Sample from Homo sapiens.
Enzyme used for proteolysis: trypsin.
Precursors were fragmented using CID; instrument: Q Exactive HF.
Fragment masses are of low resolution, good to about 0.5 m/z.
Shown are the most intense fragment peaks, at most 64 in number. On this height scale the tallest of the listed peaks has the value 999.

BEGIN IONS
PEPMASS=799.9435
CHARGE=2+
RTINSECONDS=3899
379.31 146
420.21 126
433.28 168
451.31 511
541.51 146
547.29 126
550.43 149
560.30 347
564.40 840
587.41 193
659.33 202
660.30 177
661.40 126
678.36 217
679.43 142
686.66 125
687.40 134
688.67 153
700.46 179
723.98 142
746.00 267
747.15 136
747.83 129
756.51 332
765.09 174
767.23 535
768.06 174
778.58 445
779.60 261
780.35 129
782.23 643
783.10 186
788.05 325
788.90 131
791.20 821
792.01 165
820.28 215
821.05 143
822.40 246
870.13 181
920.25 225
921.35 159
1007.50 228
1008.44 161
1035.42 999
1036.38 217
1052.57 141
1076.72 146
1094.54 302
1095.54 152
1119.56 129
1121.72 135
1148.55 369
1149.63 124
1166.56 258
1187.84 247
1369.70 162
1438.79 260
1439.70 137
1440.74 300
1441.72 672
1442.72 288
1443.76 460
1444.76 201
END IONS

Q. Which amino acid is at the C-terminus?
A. It is lysine (K).

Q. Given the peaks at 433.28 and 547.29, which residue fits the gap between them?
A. The interval measures 114.01 and matches asparagine (N), residue mass 114.04.

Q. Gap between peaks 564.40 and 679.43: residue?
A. Between the peaks lies a gap of 115.03, matching aspartate (D), for which the residue mass is 115.03.

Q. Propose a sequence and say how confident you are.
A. [+304.2071]-QNMQNDIK[+304.2071] (99%)

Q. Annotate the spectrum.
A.
  433.28 b(1)
  451.31 y(1)
  547.29 b(2)
  564.40 y(2)
  678.36 b(3)
  679.43 y(3)
  791.20 precursor-H2O^2+
  1007.50 a(6)
  1035.42 b(6)
  1036.38 b(6) M+1
  1052.57 y(6)
  1148.55 b(7)
  1149.63 b(7) M+1
  1166.56 y(7)

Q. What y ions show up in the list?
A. y1, y2, y3, y6 and y7.

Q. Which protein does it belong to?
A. Sorting nexin-7 (SNX7, Q9UNH6), residues 339 to 346.

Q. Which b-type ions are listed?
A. b1, b2, b3, b6 and b7.

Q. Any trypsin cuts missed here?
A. Missed sites: 0.